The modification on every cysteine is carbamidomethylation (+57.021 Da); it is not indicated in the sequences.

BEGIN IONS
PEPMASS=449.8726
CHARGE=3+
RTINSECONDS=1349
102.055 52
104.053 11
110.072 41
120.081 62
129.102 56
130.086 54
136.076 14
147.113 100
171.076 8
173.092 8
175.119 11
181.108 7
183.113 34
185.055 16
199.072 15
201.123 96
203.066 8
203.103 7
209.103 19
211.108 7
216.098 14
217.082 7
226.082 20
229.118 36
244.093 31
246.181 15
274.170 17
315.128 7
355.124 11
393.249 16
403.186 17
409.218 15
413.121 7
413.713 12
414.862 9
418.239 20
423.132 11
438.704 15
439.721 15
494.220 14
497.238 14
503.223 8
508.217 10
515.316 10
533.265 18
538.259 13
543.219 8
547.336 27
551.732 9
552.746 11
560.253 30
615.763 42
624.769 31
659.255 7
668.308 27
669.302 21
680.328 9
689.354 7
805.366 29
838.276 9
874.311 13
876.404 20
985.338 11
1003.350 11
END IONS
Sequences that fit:
1. VENQ[Deamidated]AHCDFVK | favoured
2. VEN[Deamidated]QAHCDFVK | outside chance
From protein: Septin-5 (SEPTIN5, Q99719) | Residues: 272-282 | Organism: Homo sapiens
Ion assignments (best match): 147.11 -> y1 | 201.12 -> a2 | 120.08 -> immonium F | 129.10 -> y1-H2O | 130.09 -> y1-NH3 | 102.06 -> immonium E | 615.76 -> y10-H2O^2 | 110.07 -> immonium H | 229.12 -> b2 | 244.09 -> int(EN) | 624.77 -> y10^2 | 560.25 -> y9^2 | 805.37 -> y6 | 668.31 -> y5 | 876.40 -> y7 | 226.08 -> int(EN-H2O) | 209.10 -> int(AH) | 403.19 -> y6^2 | 393.25 -> y3 | 438.70 -> y7^2 | 246.18 -> y2 | 494.22 -> y8-H2O^2 | 216.10 -> int(EN-CO) | 423.13 -> int(CDF) | 551.73 -> y9-NH3^2 | 503.22 -> y8^2 | 181.11 -> int(AH-CO) | 413.12 -> int(HCD) | 315.13 -> int(NQ[Deamidated]A) | 211.11 -> b2-H2O

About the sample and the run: Material from Homo sapiens was analysed. For these spectra the fragmentation method was HCD.